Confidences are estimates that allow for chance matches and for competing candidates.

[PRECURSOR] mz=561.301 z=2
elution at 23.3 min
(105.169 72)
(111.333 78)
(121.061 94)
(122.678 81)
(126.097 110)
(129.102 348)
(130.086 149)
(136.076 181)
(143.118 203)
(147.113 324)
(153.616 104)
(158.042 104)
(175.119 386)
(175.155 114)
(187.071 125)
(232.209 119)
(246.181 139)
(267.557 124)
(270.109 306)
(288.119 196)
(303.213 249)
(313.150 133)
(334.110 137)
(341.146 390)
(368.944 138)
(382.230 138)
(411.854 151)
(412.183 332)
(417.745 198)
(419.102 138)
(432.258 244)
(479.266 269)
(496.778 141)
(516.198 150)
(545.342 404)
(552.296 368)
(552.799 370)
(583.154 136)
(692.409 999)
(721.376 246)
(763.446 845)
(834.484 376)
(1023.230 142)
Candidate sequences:
  EGTAAFLEKR, 99%
Chemical formula: C49H80N14O16
Calculated monoisotopic mass: 1120.5877 Da
Matched intensity: 60%
Bonds covered: 9 of 9
Observed mass: 1120.587 Da
Residues whose order the peaks leave open: none
Fragment matches: y1 at 175.119 | b2 at 187.071 | b3-H2O at 270.109 | b3 at 288.119 | y2 at 303.213 | b4-H2O at 341.146 | y6 2+ at 382.230 | b5-H2O at 412.183 | y7 2+ at 417.745 | y3 at 432.258 | y9 2+ at 496.778 | y4 at 545.342 | prec-H2O 2+ at 552.296 | prec-H2O 2+ iso1 at 552.799 | y5 at 692.409 | y6 at 763.446 | y7 at 834.484

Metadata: Sample organism: Flavobacterium johnsoniae UW101. Conditions of this sample: strain: UW101; extract: SDS-PAGE gel bands, trypsin digest. The digest was prepared with trypsin. Instrument of acquisition: Orbitrap Fusion Lumos.